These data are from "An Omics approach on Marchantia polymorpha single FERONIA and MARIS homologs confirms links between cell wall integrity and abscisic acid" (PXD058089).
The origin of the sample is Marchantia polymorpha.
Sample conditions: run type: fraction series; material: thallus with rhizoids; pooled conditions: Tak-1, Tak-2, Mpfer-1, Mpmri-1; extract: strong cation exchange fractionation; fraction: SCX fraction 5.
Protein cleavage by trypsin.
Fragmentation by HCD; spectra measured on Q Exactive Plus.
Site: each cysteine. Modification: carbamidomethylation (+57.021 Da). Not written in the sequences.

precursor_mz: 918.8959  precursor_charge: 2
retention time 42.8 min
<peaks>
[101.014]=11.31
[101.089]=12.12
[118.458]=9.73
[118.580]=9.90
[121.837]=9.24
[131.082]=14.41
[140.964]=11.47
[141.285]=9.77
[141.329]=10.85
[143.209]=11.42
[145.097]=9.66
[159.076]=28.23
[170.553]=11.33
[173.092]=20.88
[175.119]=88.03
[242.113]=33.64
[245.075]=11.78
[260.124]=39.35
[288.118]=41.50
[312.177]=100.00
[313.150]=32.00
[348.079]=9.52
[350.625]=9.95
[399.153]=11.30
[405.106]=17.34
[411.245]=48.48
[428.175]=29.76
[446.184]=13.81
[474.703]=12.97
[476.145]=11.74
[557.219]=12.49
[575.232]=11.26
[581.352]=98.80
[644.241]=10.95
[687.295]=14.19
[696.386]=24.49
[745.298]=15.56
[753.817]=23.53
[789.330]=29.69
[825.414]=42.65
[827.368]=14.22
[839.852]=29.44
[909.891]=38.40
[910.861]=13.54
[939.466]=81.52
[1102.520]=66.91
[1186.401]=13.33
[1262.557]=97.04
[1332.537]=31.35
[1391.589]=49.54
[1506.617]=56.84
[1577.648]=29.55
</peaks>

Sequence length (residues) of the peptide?
16 residues.

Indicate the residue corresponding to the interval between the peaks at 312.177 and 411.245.
A residue mass of 99.068, that of valine (V), matches the observed gap of 99.068.

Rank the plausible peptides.
SATADECYNEDGLVHR (0.99)

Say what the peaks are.
131.082 (a2); 145.097 (AT-CO internal); 159.076 (b2); 173.092 (AT internal); 175.119 (y1); 242.113 (b3-H2O); 245.075 (DE internal); 260.124 (b3); 288.118 (TAD internal); 312.177 (y2); 313.150 (b4-H2O); 405.106 (DEC internal); 411.245 (y3); 428.175 (b5-H2O); 446.184 (b5); 476.145 (ADEC internal); 557.219 (b6-H2O); 575.232 (b6); 581.352 (y5); 687.295 (y11-H2O 2+); 696.386 (y6); 745.298 (y12-NH3 2+); 753.817 (y12 2+); 789.330 (y13 2+); 825.414 (y7); 839.852 (y14 2+); 909.891 (p-H2O 2+); 939.466 (y8); 1102.520 (y9); 1262.557 (y10); 1391.589 (y11); 1506.617 (y12); 1577.648 (y13)

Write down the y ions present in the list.
y1, y2, y3, y5, y6, y7, y8, y9, y10, y11, y12, y13 and y14.

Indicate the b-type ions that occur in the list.
b2, b3, b5 and b6.

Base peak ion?
m/z: 312.177 | Ion: y2 | Description: the last 2 residues (HR), charge 1+